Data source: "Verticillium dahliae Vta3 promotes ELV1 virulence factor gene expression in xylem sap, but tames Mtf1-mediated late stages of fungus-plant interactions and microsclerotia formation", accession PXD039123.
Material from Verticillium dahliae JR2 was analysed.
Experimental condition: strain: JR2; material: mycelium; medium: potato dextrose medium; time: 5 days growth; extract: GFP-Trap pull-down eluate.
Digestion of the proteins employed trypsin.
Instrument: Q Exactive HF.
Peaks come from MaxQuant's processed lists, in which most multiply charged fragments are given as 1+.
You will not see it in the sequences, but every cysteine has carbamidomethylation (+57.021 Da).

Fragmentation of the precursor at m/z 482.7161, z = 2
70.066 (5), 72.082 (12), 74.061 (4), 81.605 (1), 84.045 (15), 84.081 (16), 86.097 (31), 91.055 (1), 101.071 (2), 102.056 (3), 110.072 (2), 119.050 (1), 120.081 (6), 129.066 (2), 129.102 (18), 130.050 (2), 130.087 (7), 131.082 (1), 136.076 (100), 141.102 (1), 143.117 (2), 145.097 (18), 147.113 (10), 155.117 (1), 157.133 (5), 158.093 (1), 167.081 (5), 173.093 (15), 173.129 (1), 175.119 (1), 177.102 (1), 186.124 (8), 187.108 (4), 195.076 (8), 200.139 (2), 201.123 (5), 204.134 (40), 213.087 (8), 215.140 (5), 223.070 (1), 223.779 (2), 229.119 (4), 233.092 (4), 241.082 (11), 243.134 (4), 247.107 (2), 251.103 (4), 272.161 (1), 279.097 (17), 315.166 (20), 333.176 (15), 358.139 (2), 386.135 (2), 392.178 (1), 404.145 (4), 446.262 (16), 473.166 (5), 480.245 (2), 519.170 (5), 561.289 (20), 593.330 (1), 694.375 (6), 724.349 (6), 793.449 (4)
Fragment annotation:
a1+	84.045
imm(K-NH3)	84.081
imm(L/I)	86.097
imm(Q)	101.071
imm(E)	102.056
y1-H2O+	129.102
y1-NH3+	130.087
imm(Y)	136.076
y1+	147.113
y2-H2O+	186.124
y2-NH3+	187.108
int. DL-CO	201.123
y2+	204.134
a2+	213.087
int. LE-CO	215.140
b2-H2O+	223.070
int. DL	229.119
b2+	241.082
int. LE	243.134
int. YD-CO	251.103
int. YD	279.097
y3-H2O+	315.166
y3+	333.176
b3-H2O+	386.135
int. YDL	392.178
b3+	404.145
y4+	446.262
b4+	519.170
y5+	561.289
y6+	724.349
Candidate: [Gln->pyro-Glu]-QEYDLEGK, probability 99%
Modified residues: cyclisation to pyroglutamate on the N-terminus
Elemental formula: C42H61N9O17
Monoisotopic mass: 963.4185 Da
Precursor error: -0.9 ppm
Share of listed intensity explained: 76%
Bond coverage: 6 of 7
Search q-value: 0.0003